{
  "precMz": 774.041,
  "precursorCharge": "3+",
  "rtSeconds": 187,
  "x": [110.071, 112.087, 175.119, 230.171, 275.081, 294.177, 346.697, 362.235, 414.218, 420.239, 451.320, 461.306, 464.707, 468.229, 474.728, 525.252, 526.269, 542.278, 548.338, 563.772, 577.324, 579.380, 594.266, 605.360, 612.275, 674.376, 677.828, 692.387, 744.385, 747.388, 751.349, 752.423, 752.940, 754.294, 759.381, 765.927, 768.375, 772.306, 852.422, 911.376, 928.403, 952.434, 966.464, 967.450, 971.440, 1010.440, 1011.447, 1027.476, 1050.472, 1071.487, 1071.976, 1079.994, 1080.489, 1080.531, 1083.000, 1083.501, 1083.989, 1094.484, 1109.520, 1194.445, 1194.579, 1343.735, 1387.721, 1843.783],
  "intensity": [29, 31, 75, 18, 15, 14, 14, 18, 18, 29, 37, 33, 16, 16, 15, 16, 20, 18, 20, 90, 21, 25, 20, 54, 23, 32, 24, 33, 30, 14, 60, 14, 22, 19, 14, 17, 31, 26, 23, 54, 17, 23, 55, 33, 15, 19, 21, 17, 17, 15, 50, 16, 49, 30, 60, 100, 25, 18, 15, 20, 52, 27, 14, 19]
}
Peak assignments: {"112.087": "immonium R-NH3", "175.119": "y1", "275.081": "internal C(cam)N", "362.235": "b1", "461.306": "b2", "464.707": "y8²⁺", "468.229": "y4-NH3", "525.252": "y5-NH3", "542.278": "y5", "548.338": "b3", "563.772": "y10²⁺", "594.266": "internal PEGD(-h2o)GR", "605.360": "b4", "612.275": "y11-H2O²⁺", "674.376": "b5-H2O", "677.828": "y12²⁺", "692.387": "b5", "751.349": "y7-NH3", "768.375": "y7", "852.422": "b6", "911.376": "y8-NH3", "928.403": "y8", "966.464": "b7", "971.440": "y18-NH3²⁺", "1010.440": "y9-NH3", "1011.447": "y9-NH3 M+1", "1027.476": "y9", "1109.520": "y10-NH3", "1194.579": "b9"}
Suggested sequence: (tmtpro)-GVSGSC(cam)NIDVVC(cam)PEGD(-h2o)GRR - highly likely
Molecular formula: C87[13C]7H155N29[15N]2O33S2; Explained intensity: 50%; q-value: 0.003; Organism: Achromobacter lyticus; Residues the ladder does not order: I8-D9, P13-E14, G15-R18

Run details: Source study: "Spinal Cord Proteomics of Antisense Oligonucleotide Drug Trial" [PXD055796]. The sample is from Homo sapiens. Protein digestion was performed with trypsin. Fragmentation by HCD; spectra measured on Orbitrap Astral.